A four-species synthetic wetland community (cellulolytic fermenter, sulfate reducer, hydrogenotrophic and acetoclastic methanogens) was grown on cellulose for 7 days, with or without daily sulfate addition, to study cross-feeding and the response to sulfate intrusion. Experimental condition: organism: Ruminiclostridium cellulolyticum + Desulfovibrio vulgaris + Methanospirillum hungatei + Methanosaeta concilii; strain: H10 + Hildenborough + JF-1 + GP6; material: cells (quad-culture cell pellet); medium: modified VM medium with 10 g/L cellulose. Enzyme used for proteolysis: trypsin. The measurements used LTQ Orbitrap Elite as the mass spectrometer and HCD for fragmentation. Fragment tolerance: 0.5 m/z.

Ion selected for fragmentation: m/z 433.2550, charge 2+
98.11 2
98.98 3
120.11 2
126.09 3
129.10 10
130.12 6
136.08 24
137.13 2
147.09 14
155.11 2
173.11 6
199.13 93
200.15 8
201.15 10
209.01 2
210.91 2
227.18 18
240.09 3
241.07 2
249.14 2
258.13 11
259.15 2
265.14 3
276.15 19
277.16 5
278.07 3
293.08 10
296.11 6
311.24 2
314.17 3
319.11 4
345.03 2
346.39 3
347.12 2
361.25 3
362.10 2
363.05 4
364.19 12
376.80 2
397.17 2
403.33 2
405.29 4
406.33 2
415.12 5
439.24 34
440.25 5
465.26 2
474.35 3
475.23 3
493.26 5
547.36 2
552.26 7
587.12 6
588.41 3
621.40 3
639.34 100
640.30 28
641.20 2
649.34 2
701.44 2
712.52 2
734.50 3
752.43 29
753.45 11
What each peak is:
ion	m/z
y1 +K	147.09
y2 +E	276.15
y3 +Y	439.24
y4 +L	552.26
y5 +S	639.34
y6 +I	752.43
b2 +II	227.18
b3 +S	314.17
y1-H2O	129.10
y2-H2O	258.13
y5-H2O	621.40
y6-H2O	734.50
b3-H2O	296.11
a2	199.13
Y immonium	136.08
y3 M+1	440.25
y5 M+1	640.30
y6 M+1	753.45
Possible sequences:
- IISLYEK (50%)
- LISLYEK (50%)
Measured neutral mass: 864.495 Da